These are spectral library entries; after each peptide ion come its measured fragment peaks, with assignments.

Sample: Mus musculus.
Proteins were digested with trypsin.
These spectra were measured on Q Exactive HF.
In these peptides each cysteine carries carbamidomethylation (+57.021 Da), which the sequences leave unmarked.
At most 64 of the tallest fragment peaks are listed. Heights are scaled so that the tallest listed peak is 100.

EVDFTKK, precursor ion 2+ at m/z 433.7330
102.055	14	a1
104.053	7	?
115.087	5	?
120.081	61	immonium F
129.102	100	y1-H2O
130.086	21	y1-NH3
136.075	25	?
147.113	37	y1
173.128	16	?
175.118	21	?
183.076	13	?
183.113	100	?
183.149	20	?
199.107	5	?
200.102	17	?
201.123	74	a2
203.644	15	?
211.108	33	b2-H2O
212.139	11	?
213.380	24	?
216.134	9	?
229.118	4	b2
230.150	32	?
234.144	52	?
235.108	16	?
245.162	8	?
262.165	14	y4 2+
263.102	9	?
272.171	5	?
275.208	20	y2
319.678	15	y5 2+
326.133	21	b3-H2O
329.181	18	?
352.199	4	?
364.150	8	DFT internal
369.221	9	?
376.255	31	y3
378.875	37	?
379.209	29	?
379.543	9	?
384.200	53	?
406.204	8	?
409.716	9	?
415.723	8	?
424.728	98	parent-H2O 2+
470.570	12	?
484.758	9	?
485.257	12	?
505.312	9	y4-H2O
509.760	9	?
523.323	37	y4
542.271	10	?
542.773	12	?
545.278	11	?
560.303	8	?
566.781	11	?
574.251	8	b5-H2O
620.339	5	y5-H2O
626.811	30	?
627.312	32	?
638.350	81	y5
656.824	11	?
657.362	23	?
720.354	7	b6
Assignment confidence: 0.99

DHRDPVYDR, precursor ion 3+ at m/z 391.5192
101.071	4	?
110.071	59	immonium H
112.087	9	immonium R-NH3
115.087	7	?
116.071	10	?
120.081	12	?
129.102	19	?
130.087	4	?
133.061	21	?
136.076	28	immonium Y
147.113	4	?
149.023	39	?
157.133	24	?
158.092	8	y1-NH3
167.033	7	?
169.109	7	?
169.133	23	PV-CO internal
175.119	80	y1
181.097	8	?
185.128	15	?
197.128	7	PV internal
201.123	31	?
205.101	34	b3 2+
217.617	9	?
225.099	8	a2
226.155	8	?
226.622	29	?
227.066	4	?
236.066	4	?
244.093	10	?
246.156	9	?
253.092	15	b2
253.609	11	b4-H2O 2+
254.100	11	b4-NH3 2+
262.614	100	b4 2+
267.625	8	?
273.118	4	y2-NH3
289.163	12	?
290.146	12	y2
311.140	19	b5 2+
325.167	7	y5 2+
346.677	27	?
353.179	11	y8 3+
360.457	11	?
371.677	10	?
383.214	4	?
409.191	15	b3
430.241	4	?
432.245	7	?
436.182	9	y3-NH3
453.208	87	y3
460.732	16	y7 2+
463.753	11	?
494.763	13	?
506.214	4	b4-H2O
512.258	8	?
515.291	12	?
524.220	25	b4
530.281	16	?
534.249	4	?
552.277	11	y4
641.298	8	?
649.331	48	y5
742.343	13	?
Assignment confidence: 0.99

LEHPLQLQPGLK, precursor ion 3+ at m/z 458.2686
101.071	35	immonium Q
102.055	17	immonium E
110.072	29	immonium H
120.081	37	?
129.066	7	?
129.102	27	y1-H2O
130.065	8	?
130.086	9	y1-NH3
134.993	7	?
136.075	29	?
147.113	25	y1
155.081	18	?
157.133	10	?
159.091	5	?
163.133	9	?
171.113	5	?
175.119	24	?
180.696	6	?
185.165	9	?
187.107	37	?
189.087	6	?
197.128	22	?
199.180	17	?
201.123	6	?
207.638	6	y4 2+
211.143	7	?
215.103	7	?
215.138	40	a2
217.081	7	?
218.149	11	?
227.175	6	?
235.144	9	?
260.197	8	y2
267.108	11	?
268.165	18	PGL internal
281.671	17	?
288.202	6	?
303.966	7	?
304.181	8	?
326.215	7	?
339.202	8	PLQ internal
345.224	7	?
359.698	10	b6 2+
380.191	33	b3
393.730	7	?
414.270	100	y4
440.285	10	?
472.284	10	?
499.269	12	?
510.278	27	?
522.773	21	?
525.302	10	y5-NH3
561.297	45	?
579.316	36	?
590.329	22	b5
674.383	19	?
698.448	6	?
718.386	28	b6
831.470	7	b7
Assignment confidence: 0.99

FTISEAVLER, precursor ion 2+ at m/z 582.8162
101.071	9	?
102.055	3	immonium E
106.764	2	?
110.072	9	?
120.081	73	immonium F
129.102	8	?
136.076	9	?
147.113	6	?
157.133	2	?
158.092	2	y1-NH3
159.092	6	?
159.112	2	?
165.102	3	?
173.128	9	IS-CO internal
175.119	19	y1
176.107	33	?
183.112	2	IS-H2O internal
185.165	6	VL-CO internal
186.091	2	?
187.144	25	TI-CO internal
197.128	3	TI-H2O internal
199.180	2	?
200.139	3	?
201.123	12	IS internal
213.159	6	VL internal
214.320	11	?
215.139	10	TI internal
221.128	47	a2
231.112	30	b2-H2O
233.165	3	?
244.165	2	?
249.123	34	b2
254.150	3	?
302.170	2	TIS internal
304.161	3	y2
308.106	2	?
312.156	2	?
344.197	10	b3-H2O
389.181	2	?
395.203	2	?
400.218	3	y3-NH3
417.244	11	y3
429.244	3	?
516.313	11	y4
587.351	28	y5
709.434	5	?
710.350	2	?
716.392	23	y6
731.340	2	?
767.409	2	?
785.411	2	y7-H2O
803.424	100	y7
857.410	3	?
898.498	2	y8-H2O
916.509	51	y8
980.501	2	?
1017.555	13	y9
1027.531	2	?
1051.535	2	?
Assignment confidence: 0.99